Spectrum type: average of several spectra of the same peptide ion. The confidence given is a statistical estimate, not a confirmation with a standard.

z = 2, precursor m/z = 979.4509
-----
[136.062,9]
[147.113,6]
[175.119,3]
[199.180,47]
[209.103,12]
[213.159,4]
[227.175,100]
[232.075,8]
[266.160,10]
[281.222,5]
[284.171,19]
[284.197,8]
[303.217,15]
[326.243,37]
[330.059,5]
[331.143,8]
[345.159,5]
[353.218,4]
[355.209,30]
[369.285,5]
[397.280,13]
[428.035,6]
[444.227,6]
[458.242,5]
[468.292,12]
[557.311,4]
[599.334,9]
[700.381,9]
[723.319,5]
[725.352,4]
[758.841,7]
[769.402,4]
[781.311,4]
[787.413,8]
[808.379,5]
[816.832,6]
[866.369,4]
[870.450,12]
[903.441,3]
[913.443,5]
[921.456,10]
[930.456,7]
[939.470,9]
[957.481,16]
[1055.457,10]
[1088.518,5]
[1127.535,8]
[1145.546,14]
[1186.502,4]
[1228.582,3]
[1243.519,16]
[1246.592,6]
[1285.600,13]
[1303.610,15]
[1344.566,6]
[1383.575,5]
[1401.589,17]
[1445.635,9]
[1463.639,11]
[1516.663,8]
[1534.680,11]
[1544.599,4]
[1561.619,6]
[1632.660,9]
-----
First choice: ILVAC[Carbamidomethyl]GTGMST[Phospho]STMIAHK, probability 0.60; or ILVAC[Carbamidomethyl]GTGMSTS[Phospho]TMIAHK, probability 0.20; or ILVAC[Carbamidomethyl]GTGMS[Phospho]TSTMIAHK, probability 0.15
The peaks do not settle the modification site.
Protein's organism: Escherichia coli
Matched peaks (top candidate): 147.11 -> y1 | 284.17 -> y2 | 355.21 -> y3 | 468.29 -> y4 | 599.33 -> y5 | 700.38 -> y6 | 787.41 -> y7 | 1055.46 -> y9 | 1186.50 -> y10 | 1243.52 -> y11 | 1344.57 -> y12 | 1401.59 -> y13 | 1561.62 -> y14 | 781.31 -> y14^2+ | 1632.66 -> y15 | 816.83 -> y15^2+ | 866.37 -> y16^2+ | 227.18 -> b2 | 326.24 -> b3 | 397.28 -> b4 | 557.31 -> b5 | 903.44 -> b9 | 266.16 -> y2-H2O | 769.40 -> y7-H2O | 870.45 -> y8-H3PO4 | 957.48 -> y9-H3PO4 | 1088.52 -> y10-H3PO4 | 1145.55 -> y11-H3PO4 | 1246.59 -> y12-H3PO4 | 1303.61 -> y13-H3PO4 | 1383.58 -> y13-H2O | 1463.64 -> y14-H3PO4 | 1544.60 -> y14-NH3 | 1534.68 -> y15-H3PO4 | 199.18 -> a2 | 369.29 -> a4 | 930.46 -> parent-H3PO4^2+ | 209.10 -> AH internal | 213.16 -> LV internal | 232.08 -> AC[Carbamidomethyl] internal | 284.20 -> LVA internal | 331.14 -> VAC[Carbamidomethyl] internal | 444.23 -> LVAC[Carbamidomethyl] internal

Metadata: The sample analysed here came from Escherichia coli. The spectra were recorded with HCD fragmentation.